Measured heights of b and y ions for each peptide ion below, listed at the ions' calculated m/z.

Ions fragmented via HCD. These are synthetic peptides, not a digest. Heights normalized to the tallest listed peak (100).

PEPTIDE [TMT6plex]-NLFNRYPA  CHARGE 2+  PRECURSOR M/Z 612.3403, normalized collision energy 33
187.108	68	y2
344.213	27	b1
350.171	13	y3
437.758	100	b5(2+)
457.297	30	b2
506.272	8	y4
519.290	29	b6(2+)
567.817	7	b7(2+)
620.315	7	y5
718.409	9	b4
767.383	16	y6
874.510	4	b5
880.468	13	y7

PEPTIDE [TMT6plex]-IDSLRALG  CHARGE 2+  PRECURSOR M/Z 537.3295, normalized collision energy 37
189.123	16	y2
260.160	5	y3
343.254	23	b1
407.753	88	b5(2+)
416.262	13	y4
443.271	23	b6(2+)
458.281	71	b2
499.813	26	b7(2+)
529.346	13	y5
545.313	55	b3
616.378	100	y6
658.397	39	b4
731.405	37	y7

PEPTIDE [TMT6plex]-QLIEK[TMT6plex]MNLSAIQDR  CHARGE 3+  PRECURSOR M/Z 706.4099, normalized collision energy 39
175.119	100	y1
290.146	6	y2
358.229	56	b1
418.204	7	y3
471.313	34	b2
531.289	5	y4
535.852	24	b5(2+)
584.397	19	b3
601.373	14	b6(2+)
602.326	9	y5
658.394	31	b7(2+)
689.358	17	y6
702.895	12	y10(2+)
713.440	17	b4
714.936	17	b8(2+)
758.452	28	b9(2+)
767.416	9	y11(2+)
793.971	18	b10(2+)
802.442	9	y7
823.958	10	y12(2+)
850.513	5	b11(2+)
880.501	14	y13(2+)
916.485	10	y8
972.055	13	b13(2+)
1047.525	9	y9
1533.826	2	y11

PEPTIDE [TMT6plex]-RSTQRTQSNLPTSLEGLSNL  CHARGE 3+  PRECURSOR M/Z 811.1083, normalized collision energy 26
132.102	5	y1
246.145	30	y2
333.177	24	y3
503.282	5	y5
632.325	4	y6
644.850	5	b9(2+)
701.392	40	b10(2+)
745.409	8	y7
749.918	7	b11(2+)
800.442	21	b12(2+)
843.958	24	b13(2+)
900.500	43	b14(2+)
965.021	70	b15(2+)
993.532	100	b16(2+)
1030.542	7	y10
1050.074	70	b17(2+)
1093.590	38	b18(2+)
1150.611	18	b19(2+)

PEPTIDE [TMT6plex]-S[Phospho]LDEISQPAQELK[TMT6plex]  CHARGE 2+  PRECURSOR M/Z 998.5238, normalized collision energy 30
376.276	45	y1
397.169	18	b1
457.779	2	y6(2+)
489.360	27	y2
510.253	2	b2
618.402	18	y3
625.280	25	b3
746.461	11	y4
754.322	17	b4
817.498	5	y5
867.406	21	b5
914.551	100	y6
1042.609	13	y7
1082.497	12	b7
1129.641	31	y8
1242.725	10	y9
1250.587	2	b9
1371.768	15	y10
1486.795	5	y11
1507.688	1	b11
1599.879	4	y12
1620.772	2	b12

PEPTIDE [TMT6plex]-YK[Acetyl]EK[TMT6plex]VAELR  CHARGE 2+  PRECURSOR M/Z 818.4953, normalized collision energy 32
175.119	53	y1
288.203	100	y2
393.234	17	b1
417.246	5	y3
472.808	8	y6(2+)
488.283	8	y4
525.323	5	b4(2+)
537.329	2	y7(2+)
563.339	12	b2
574.858	10	b5(2+)
587.351	6	y5
610.376	12	b6(2+)
622.382	5	y8(2+)
674.897	27	b7(2+)
692.382	14	b3
731.440	14	b8(2+)
944.609	12	y6
1049.640	7	b4
1073.652	6	y7
1148.708	7	b5
1219.745	8	b6
1243.757	10	y8
1348.788	22	b7

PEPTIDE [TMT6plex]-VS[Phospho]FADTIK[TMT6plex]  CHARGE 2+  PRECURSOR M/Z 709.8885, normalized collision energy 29
329.239	36	b1
376.276	100	y1
489.360	18	y2
496.237	17	b2
590.407	69	y3
705.434	34	y4
714.343	14	b4
776.472	24	y5
829.369	22	b5
923.540	43	y6